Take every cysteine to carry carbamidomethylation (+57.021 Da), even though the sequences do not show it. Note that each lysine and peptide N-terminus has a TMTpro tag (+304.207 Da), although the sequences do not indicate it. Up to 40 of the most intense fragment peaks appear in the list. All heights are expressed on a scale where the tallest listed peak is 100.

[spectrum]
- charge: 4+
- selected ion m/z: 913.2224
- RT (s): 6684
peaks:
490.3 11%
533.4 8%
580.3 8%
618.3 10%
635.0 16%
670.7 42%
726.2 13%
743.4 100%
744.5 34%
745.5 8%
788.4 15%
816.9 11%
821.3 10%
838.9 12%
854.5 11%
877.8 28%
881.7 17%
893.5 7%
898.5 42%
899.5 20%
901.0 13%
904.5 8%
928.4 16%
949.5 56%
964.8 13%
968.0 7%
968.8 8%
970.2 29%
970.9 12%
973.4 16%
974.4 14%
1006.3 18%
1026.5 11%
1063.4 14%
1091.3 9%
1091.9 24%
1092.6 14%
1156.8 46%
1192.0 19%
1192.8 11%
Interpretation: VEPIPWNQAEGDLTPDEVVALVGQGLQEGER
P(correct): 0.90
Could also be: nothing close
Chemical formula: C154[13C]7H254N40[15N]2O54
Theoretical neutral mass: 3648.8596 Da
Mass error: +0.2 ppm
Intensity explained: 44%
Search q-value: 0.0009
Protein match: Adenosine deaminase (ADA, P00813)
Residues: 112-142
Precursor neutral mass: 3648.860 Da
Peak labels: {"b4+": 743.4, "y17++": 898.5, "b9++": 670.7, "b4+ isotope": 744.5, "y21++": 1091.9, "y23++": 1192.0, "y9+": 973.4, "y7+": 788.4, "y20++": 1063.4, "y4+": 490.3, "b6+": 1026.5, "y5+": 618.3, "b2+": 533.4}

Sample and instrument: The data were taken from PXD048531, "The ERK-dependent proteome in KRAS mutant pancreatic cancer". The sample was sourced from Homo sapiens. The study maps ERK-dependent protein and phosphosite changes in KRAS mutant pancreatic cancer cell lines treated with the selective ERK1/2 inhibitor SCH772984 or DMSO for 1 and 24 h. Each cell line forms one TMTpro 16-plex set (quadruplicates per condition and time), fractionated by high-pH reversed phase and analysed for global proteome and Fe-NTA/TiO2-enriched phosphoproteome. Experimental condition: material: cultured cells; health: pancreatic ductal adenocarcinoma (KRAS mutant); extract: total peptides (global proteome); multiplexed conditions: SCH772984 1 uM vs vehicle (DMSO), 1 h and 24 h; fraction: 16. Protease for the digest: trypsin. MS/MS on Orbitrap Fusion Lumos, fragmentation by CID. Fragment tolerance: 0.5 m/z.